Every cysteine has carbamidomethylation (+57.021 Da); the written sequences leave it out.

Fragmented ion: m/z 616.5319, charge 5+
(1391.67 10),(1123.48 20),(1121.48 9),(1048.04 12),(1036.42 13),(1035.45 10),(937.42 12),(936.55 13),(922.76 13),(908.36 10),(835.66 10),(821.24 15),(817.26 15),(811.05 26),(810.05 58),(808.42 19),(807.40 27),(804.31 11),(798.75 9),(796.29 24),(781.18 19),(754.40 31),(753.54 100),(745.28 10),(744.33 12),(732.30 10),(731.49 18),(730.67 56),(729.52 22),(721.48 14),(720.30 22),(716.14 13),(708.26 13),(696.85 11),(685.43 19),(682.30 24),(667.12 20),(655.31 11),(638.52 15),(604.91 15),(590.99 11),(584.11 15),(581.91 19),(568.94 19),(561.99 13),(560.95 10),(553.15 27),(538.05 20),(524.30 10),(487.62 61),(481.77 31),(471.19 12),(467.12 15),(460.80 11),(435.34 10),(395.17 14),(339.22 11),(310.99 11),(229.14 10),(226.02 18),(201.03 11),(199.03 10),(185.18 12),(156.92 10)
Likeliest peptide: KVGDALTLAVGHLDDLPGALSN(deam)LSDLHAHK, high, 85%; or something else, very low, 15%
Mass error: +2.8 ppm
Explained intensity: 37%
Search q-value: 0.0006
Neutral mass: 3077.623 Da
Residues the ladder does not order: K1-A5, T7-A9, V10-H12, P17-A19, D25-K30
Fragment matches: b9^2 at 435.34, y8^2 at 460.80, b5 at 471.19, y10^2 at 561.99, b12^2 at 581.91, b6 at 584.11, b13^2 at 638.52, y13^2 or b21^3 at 682.30, b7 or y19^3 at 685.43, y6 at 720.30, y14^2 at 730.67, b15-18^2 at 744.33, b15^2 at 753.54, y7 at 807.40, b16^2 at 810.05, b19^2 at 922.76, y9 at 1035.45

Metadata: For digestion, trypsin was used. Fragment spectra were generated by HCD and measured on Orbitrap Fusion. Fragment m/z values are accurate only to about 0.5.